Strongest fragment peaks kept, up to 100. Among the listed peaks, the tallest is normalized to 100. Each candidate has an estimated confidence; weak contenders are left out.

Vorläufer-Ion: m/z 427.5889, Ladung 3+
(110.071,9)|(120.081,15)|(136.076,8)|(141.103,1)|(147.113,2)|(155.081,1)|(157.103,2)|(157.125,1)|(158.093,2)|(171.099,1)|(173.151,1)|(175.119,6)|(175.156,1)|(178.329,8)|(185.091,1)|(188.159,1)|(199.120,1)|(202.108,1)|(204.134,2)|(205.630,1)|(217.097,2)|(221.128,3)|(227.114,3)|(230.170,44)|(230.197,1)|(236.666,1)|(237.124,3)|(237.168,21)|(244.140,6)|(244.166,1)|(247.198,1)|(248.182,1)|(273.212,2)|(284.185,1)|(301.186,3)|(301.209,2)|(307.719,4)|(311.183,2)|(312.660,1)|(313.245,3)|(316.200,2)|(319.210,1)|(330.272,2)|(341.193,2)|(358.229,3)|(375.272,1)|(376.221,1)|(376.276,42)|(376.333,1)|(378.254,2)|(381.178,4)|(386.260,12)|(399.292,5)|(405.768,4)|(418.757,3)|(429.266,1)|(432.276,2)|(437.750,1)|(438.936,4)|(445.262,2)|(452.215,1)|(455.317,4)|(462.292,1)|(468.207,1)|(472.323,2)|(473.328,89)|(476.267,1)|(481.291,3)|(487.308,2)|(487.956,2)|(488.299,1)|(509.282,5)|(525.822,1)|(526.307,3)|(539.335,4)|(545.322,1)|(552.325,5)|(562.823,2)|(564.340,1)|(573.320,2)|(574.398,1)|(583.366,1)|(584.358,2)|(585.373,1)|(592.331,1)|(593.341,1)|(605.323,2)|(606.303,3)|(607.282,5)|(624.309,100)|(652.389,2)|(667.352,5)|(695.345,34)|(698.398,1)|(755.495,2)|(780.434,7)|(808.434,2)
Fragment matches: 376.276 = y1 +K(tmt), 473.328 = y2 +P, 237.168 = y2 2+, 562.823 = y9 2+, 244.140 = b2 +RS, 341.193 = b3 +P, 171.099 = b3 2+, 509.282 = b5 +PA, 624.309 = b6 +D, 312.660 = b6 2+, 695.345 = b7 +A, 808.434 = b8 +I, 455.317 = y2-H2O, 227.114 = b2-NH3, 606.303 = b6-H2O, 607.282 = b6-NH3, 481.291 = a5, 667.352 = a7, 780.434 = a8, 185.091 = SP internal, 381.178 = PPAD internal, 452.215 = PPADA internal, 230.170 = cleaved tag
Suggested sequence: RSPPADAIPK(tmt) (99%)
Molecular formula: C54[13C]4H98N15[15N]O16; Cleavages seen: 8 of 9; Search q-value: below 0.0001; Species: Homo sapiens; Neutral mass: 1279.745 Da

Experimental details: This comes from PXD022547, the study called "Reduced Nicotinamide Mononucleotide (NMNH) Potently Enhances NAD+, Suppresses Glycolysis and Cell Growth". Origin (species): Homo sapiens. Sample details: material: cultured cells. Proteins were digested with trypsin. Peptides were fragmented with HCD and the spectra were recorded on Orbitrap Fusion Lumos.